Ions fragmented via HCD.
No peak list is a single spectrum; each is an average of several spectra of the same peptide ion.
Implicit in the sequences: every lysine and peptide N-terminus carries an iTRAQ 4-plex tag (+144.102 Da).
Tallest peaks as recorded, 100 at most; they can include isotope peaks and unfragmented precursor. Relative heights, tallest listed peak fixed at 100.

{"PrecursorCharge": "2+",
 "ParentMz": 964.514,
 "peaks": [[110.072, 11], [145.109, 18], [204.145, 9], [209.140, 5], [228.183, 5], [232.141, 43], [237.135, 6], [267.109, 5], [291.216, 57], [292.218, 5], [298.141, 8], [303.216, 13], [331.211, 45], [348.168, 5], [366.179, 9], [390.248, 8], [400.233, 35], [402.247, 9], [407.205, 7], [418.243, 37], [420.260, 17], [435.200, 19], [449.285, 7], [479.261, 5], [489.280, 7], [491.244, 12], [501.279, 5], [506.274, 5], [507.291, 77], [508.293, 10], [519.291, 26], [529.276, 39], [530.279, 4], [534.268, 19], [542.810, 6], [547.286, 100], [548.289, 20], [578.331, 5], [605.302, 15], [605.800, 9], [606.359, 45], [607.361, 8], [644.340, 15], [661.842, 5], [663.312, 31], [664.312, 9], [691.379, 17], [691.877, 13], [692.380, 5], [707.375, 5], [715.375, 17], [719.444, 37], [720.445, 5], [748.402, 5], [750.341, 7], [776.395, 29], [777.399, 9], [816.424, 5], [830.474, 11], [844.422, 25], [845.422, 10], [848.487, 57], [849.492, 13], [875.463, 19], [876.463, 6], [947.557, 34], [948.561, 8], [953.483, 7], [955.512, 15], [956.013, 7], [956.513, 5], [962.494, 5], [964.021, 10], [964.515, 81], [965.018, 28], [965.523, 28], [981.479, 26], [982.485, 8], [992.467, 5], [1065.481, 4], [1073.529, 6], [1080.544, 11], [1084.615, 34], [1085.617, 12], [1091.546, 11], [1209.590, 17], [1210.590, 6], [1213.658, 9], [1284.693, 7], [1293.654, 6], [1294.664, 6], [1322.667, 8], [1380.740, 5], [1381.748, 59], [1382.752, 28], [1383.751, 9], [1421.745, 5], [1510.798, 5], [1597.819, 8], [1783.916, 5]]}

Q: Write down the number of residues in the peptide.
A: 15 residues long.

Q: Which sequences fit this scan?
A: SVSEPAEHVEIVSEK, probability 0.99

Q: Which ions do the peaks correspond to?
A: {"110.072": "Imm-H", "145.109": "intact tag", "204.145": "a1", "209.140": "internal-HV-CO", "232.141": "b1", "237.135": "internal-HV", "267.109": "internal-EH", "291.216": "y1", "292.218": "y1 isotope", "298.141": "internal-EPA", "303.216": "a2", "331.211": "b2", "348.168": "internal-EHV-H2O", "366.179": "internal-EHV", "390.248": "a3", "400.233": "b3-H2O", "402.247": "y2-H2O", "418.243": "b3", "420.260": "y2", "435.200": "internal-PAEH", "479.261": "internal-HVEI", "489.280": "y3-H2O", "491.244": "b8²⁺", "507.291": "y3", "508.293": "y3 isotope", "519.291": "a4", "529.276": "b4-H2O", "530.279": "b4-H2O isotope", "534.268": "internal-PAEHV", "542.810": "y8²⁺", "547.286": "b4", "548.289": "b4 isotope", "605.302": "b10²⁺", "605.800": "b10²⁺ isotope", "606.359": "y4", "607.361": "y4 isotope", "644.340": "b5", "661.842": "b11²⁺", "663.312": "internal-PAEHVE", "664.312": "internal-PAEHVE isotope", "691.379": "y11²⁺", "691.877": "y11²⁺ isotope", "692.380": "y11²⁺ 2nd isotope", "715.375": "b6", "719.444": "y5", "720.445": "y5 isotope", "816.424": "a7", "830.474": "y6-H2O", "844.422": "b7", "845.422": "b7 isotope", "848.487": "y6", "849.492": "y6 isotope", "947.557": "y7", "948.561": "y7 isotope", "953.483": "a8", "955.512": "p-H2O²⁺", "956.013": "p-H2O²⁺ isotope", "956.513": "p-H2O²⁺ 2nd isotope", "964.515": "p²⁺", "965.018": "p²⁺ isotope", "965.523": "p²⁺ 2nd isotope", "981.479": "b8", "982.485": "b8 isotope", "1080.544": "b9", "1084.615": "y8", "1085.617": "y8 isotope", "1209.590": "b10", "1210.590": "b10 isotope", "1213.658": "y9", "1284.693": "y10", "1294.664": "a11", "1322.667": "b11", "1381.748": "y11", "1382.752": "y11 isotope", "1383.751": "y11 2nd isotope", "1421.745": "b12", "1510.798": "y12", "1597.819": "y13"}